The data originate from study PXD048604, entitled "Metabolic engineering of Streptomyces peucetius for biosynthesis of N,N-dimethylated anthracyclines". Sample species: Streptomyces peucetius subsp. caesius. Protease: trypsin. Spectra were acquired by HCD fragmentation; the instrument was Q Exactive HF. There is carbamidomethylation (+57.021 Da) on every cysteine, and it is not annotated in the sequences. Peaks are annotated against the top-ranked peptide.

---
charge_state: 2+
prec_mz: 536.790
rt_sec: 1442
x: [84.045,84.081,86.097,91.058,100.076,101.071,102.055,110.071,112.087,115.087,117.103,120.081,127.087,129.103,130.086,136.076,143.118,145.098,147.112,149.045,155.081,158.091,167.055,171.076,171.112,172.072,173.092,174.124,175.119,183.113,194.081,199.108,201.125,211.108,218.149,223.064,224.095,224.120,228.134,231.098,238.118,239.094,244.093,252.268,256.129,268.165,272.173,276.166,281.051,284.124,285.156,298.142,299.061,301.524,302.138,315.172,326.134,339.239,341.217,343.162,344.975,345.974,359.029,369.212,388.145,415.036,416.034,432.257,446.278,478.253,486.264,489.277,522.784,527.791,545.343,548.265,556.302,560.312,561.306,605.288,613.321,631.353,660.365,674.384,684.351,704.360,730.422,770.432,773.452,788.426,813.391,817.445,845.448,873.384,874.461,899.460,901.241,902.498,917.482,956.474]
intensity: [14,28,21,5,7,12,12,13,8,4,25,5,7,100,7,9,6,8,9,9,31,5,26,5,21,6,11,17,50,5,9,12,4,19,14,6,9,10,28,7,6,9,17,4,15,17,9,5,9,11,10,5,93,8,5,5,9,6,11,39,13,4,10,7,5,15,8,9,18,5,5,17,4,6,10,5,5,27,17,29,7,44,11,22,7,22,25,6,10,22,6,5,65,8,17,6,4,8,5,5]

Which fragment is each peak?
147.112 (y1 +K); 218.149 (y2 +A); 548.265 (y5 +SQD); 605.288 (y6 +G); 704.360 (y7 +V); 817.445 (y8 +L); 874.461 (y9 +G); 486.264 (y10²⁺ +P); 199.108 (b2 +TP); 256.129 (b3 +G); 369.212 (b4 +L); 129.103 (y1-H2O); 130.086 (y1-NH3); 201.125 (y2-NH3); 238.118 (b3-H2O); 171.112 (a2); 228.134 (a3); 341.217 (a4); 84.045 (imm(Q-NH3)); 84.081 (imm(K-NH3)); 86.097 (imm(L/I)); 101.071 (imm(Q))

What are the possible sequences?
1. TPGLVGSQDAK (90%)